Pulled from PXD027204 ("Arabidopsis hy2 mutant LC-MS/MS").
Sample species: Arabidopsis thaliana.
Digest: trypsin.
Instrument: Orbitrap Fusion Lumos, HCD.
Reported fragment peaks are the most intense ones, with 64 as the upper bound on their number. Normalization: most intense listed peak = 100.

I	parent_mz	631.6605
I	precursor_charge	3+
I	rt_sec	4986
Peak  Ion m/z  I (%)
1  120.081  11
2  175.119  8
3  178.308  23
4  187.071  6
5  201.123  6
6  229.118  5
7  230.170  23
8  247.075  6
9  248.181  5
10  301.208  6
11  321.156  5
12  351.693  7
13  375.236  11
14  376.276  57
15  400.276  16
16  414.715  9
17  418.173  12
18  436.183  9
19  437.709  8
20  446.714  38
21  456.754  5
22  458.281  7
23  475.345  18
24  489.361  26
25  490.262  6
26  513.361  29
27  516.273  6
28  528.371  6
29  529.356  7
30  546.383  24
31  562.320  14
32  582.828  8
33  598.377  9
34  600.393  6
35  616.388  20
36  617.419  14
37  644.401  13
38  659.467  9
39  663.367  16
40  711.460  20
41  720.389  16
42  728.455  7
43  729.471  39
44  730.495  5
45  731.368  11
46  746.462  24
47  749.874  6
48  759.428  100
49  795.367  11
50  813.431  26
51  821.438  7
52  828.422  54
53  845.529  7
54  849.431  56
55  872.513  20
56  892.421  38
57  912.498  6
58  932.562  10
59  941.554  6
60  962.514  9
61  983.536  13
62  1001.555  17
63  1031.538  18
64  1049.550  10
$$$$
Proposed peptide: [+229.1629]-AVLMDLEPGTM[+15.9949]DSLR
Confidence in the match: 50%
Runners-up: [+229.1629]-AVLMDLEPGTM[+15.9949]DSIR (50%)
The I/L forms fit the peaks equally well.
Annotation for the leading candidate: 175.119: y1, 230.170: whole tag, 301.208: b1, 375.236: y3, 400.276: b2, 414.715: y8-CH4SO++, 437.709: y8-H2O++, 446.714: y8++, 490.262: y4, 513.361: b3, 644.401: b4, 731.368: y7-CH4SO, 759.428: b5, 795.367: y7, 828.422: y8-CH4SO, 872.513: b6, 892.421: y8, 983.536: b7-H2O, 1001.555: b7